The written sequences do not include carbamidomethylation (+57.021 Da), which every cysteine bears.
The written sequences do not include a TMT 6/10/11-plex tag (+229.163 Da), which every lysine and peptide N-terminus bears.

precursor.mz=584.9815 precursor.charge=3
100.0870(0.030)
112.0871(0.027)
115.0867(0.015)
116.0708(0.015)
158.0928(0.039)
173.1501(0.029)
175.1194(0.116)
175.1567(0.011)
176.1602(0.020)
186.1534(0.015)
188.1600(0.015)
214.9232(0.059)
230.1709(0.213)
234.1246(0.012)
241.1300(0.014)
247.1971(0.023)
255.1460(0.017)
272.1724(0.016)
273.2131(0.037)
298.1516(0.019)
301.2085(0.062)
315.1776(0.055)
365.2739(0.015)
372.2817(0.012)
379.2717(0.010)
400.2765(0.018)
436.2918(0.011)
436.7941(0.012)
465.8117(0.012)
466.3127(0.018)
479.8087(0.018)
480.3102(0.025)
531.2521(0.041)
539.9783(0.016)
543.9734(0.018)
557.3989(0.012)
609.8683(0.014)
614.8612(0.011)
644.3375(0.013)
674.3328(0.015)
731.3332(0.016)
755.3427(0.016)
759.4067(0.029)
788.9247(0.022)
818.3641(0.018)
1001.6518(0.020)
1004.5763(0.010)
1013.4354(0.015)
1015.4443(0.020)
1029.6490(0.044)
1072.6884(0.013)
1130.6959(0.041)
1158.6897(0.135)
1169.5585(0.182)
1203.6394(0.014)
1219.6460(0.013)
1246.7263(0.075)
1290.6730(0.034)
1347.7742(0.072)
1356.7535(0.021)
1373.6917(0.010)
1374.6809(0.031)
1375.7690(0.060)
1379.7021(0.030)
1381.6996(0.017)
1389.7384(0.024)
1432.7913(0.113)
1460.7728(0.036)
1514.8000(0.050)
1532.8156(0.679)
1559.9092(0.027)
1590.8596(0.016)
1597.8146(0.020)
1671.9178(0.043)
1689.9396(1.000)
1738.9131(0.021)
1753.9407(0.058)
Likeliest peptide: AVKNSAESEGM[Oxidation]R (probable, 90%)
Formula: C66[13C]8H127N19[15N]2O25S
Error: -0.9 ppm
Intensity explained: 23%
Protein: Xaa-Pro aminopeptidase 1 (XPNPEP1, Q9NQW7)
Location: 320-331
Marked peaks:
112.0871: R-NH3 immonium
158.0928: y1-NH3
175.1194: y1
230.1709: intact tag
273.2131: a1
301.2085: b1
315.1776: y3-CH4SO
372.2817: a2
379.2717: b3(2+)
400.2765: b2
436.2918: b4(2+)
436.7941: b4(2+) 13C
479.8087: b5(2+)
531.2521: y5-CH4SO
731.3332: y7-CH4SO
818.3641: y8-CH4SO
1001.6518: a6
1029.6490: b6
1130.6959: a7
1158.6897: b7
1356.7535: b9-H2O

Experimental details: Source species: Homo sapiens. Proteins were subjected to digestion with trypsin. Which instrument? Q Exactive HF-X. Peaks come from MaxQuant's processed lists, in which most multiply charged fragments are given as 1+.